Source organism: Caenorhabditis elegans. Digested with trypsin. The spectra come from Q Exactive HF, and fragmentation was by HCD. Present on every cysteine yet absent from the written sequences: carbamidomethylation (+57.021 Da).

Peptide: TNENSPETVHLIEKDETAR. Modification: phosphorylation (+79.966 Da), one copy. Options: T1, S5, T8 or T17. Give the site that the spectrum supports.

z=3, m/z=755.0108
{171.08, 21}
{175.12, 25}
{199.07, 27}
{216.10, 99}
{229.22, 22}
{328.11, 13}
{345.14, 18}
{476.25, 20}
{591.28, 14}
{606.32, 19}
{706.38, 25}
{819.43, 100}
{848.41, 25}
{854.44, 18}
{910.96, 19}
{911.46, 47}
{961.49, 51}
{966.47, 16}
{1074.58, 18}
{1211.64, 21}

Putting the modification on S5 matches y12++ at 706.38 and y14++ at 819.43; putting it on T8 does not. Checked against b2 at 216.10 and b3 at 345.14: S5 fits, no fit for T1. When tested against y12++ at 706.38, y14++ at 819.43 and y8 at 961.49, the placement at S5 holds and the placement at T17 does not. The site is S5, that is, TNENS(+79.97)PETVHLIEKDETAR.

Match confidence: confident
Peak labels: 175.12 -> y1; 199.07 -> b2-NH3; 216.10 -> b2; 328.11 -> b3-NH3; 345.14 -> b3; 476.25 -> y4; 591.28 -> y5; 606.32 -> y10++; 706.38 -> y12++; 819.43 -> y14++; 848.41 -> y7; 910.96 -> y16-H3PO4++; 961.49 -> y8; 1074.58 -> y9; 1211.64 -> y10